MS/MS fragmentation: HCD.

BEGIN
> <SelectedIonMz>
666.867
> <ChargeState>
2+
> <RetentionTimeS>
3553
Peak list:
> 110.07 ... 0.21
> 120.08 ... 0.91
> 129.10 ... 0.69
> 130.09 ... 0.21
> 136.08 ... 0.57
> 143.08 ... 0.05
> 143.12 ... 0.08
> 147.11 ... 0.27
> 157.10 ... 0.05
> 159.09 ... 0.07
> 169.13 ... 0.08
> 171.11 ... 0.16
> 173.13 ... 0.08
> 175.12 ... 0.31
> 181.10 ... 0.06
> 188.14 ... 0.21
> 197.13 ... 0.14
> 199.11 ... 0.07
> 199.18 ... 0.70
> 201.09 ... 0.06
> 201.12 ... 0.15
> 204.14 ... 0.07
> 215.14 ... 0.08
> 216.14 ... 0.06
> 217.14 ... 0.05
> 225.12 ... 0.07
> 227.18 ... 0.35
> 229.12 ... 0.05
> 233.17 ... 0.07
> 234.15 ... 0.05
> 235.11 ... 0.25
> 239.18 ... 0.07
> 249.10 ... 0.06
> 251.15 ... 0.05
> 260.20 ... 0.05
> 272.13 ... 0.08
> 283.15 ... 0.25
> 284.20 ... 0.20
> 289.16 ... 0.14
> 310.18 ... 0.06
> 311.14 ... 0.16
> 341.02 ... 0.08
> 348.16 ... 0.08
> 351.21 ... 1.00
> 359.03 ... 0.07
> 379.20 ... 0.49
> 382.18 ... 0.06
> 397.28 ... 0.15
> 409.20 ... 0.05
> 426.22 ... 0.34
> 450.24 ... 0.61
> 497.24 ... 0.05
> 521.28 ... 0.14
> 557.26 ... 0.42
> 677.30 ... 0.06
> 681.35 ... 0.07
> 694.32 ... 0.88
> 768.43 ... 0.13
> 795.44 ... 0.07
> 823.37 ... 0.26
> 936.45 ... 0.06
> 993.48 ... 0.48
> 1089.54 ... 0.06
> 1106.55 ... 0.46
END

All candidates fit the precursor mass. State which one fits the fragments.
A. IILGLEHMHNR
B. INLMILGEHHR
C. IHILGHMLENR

A, peptide IILGLEHMHNR.

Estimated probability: 0.99
Fragment ions: 110.07 -> imm(H), 175.12 -> y1, 199.18 -> a2, 227.18 -> b2, 272.13 -> y2-NH3, 284.20 -> int. ILG, 289.16 -> y2, 397.28 -> b4, 426.22 -> y3, 497.24 -> y8(2+), 557.26 -> y4, 677.30 -> y5-NH3, 694.32 -> y5, 823.37 -> y6, 936.45 -> y7, 993.48 -> y8, 1089.54 -> y9-NH3, 1106.55 -> y9